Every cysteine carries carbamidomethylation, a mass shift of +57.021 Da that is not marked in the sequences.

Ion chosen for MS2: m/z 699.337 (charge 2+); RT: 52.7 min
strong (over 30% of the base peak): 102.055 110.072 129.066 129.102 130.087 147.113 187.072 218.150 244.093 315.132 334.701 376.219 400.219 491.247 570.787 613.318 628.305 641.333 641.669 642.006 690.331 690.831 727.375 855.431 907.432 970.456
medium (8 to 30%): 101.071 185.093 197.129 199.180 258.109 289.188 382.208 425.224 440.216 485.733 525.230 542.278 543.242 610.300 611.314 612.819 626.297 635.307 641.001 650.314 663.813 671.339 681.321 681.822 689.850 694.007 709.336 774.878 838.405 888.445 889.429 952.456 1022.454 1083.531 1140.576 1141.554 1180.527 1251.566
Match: AGEGLDQVHN[+0.9840]SAAK
Confidence: firm
Modified residues: deamidation on N10
Monoisotopic mass: 1396.6583 Da
Explained intensity: 69%
Organism: Homo sapiens
Measured neutral mass: 1396.659 Da
Order not shown by the fragments: none
Labelled peaks:
mz,ion
101.071,a2
102.055,immonium E
110.072,immonium H
129.066,b2
129.102,y1-H2O
130.087,y1-NH3
147.113,y1
187.072,internal GE
218.150,y2
244.093,internal DQ
258.109,b3
289.188,y3
315.132,b4
376.219,y4
485.733,y9²⁺
491.247,y5
525.230,b6-H2O
542.278,y10²⁺
543.242,b6
570.787,y11²⁺
610.300,y6-H2O
626.297,y12-H2O²⁺
628.305,y6
635.307,y12²⁺
663.813,y13²⁺
690.331,parent-H2O²⁺
690.831,parent-NH3²⁺
727.375,y7
838.405,y8-NH3
855.431,y8
907.432,b9
952.456,y9-H2O
970.456,y9
1022.454,b10
1140.576,y11
1180.527,b12
1251.566,b13

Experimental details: Derived from Homo sapiens. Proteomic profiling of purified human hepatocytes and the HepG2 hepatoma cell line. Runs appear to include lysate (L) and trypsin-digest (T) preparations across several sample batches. Protease for the digest: trypsin. Fragmentation method: HCD.